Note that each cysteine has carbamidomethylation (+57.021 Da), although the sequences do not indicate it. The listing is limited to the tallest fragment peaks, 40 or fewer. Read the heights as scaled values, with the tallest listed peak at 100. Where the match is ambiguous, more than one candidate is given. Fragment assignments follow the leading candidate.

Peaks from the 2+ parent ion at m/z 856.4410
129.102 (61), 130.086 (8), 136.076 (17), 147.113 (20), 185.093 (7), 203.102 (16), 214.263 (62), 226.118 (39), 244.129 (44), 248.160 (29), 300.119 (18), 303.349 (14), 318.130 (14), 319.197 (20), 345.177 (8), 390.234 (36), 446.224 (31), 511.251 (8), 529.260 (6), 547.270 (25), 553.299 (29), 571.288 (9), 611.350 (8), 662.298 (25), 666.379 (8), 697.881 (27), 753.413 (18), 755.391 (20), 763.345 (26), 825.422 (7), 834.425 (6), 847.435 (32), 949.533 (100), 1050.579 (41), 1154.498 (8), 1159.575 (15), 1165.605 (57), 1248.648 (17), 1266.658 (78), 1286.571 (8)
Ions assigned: 147.113 y1 | 248.160 y2 | 319.197 y3 | 390.234 y4 | 553.299 y5 | 666.379 y6 | 753.413 y7 | 949.533 y9 | 1050.579 y10 | 1165.605 y11 | 1266.658 y12 | 697.881 y13++ | 755.391 y14++ | 203.102 b2 | 318.130 b3 | 446.224 b4 | 547.270 b5 | 662.298 b6 | 763.345 b7 | 1159.575 b11 | 129.102 y1-H2O | 130.086 y1-NH3 | 1248.648 y12-H2O | 185.093 b2-H2O | 300.119 b3-H2O | 529.260 b5-H2O | 571.288 b11-H2O++ | 847.435 prec-H2O++ | 244.129 int DK | 345.177 int TDK | 136.076 Y immonium
Proposed peptide: TTDKTDTPVSLYAATK, probability 0.99
Theoretical neutral mass: 1710.8676 Da
Mass error: -0.1 ppm
Explained intensity: 84%
Backbone bonds with an ion: 13 of 15
Precursor neutral mass: 1710.867 Da
Residues the ladder does not order: P8-V9

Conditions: Conditions of this sample: organism: microbial mat metagenome (Epsilon- and Gammaproteobacteria); material: filamentous microbial biofilm; setting: shallow-water marine gas vent, about 3 m depth; extract: total protein, Laemmli buffer and urea, in-gel trypsin digest; method: label-free nanoLC-MS/MS, C18, Q Exactive HF, data-dependent acquisition. Protein cleavage by trypsin.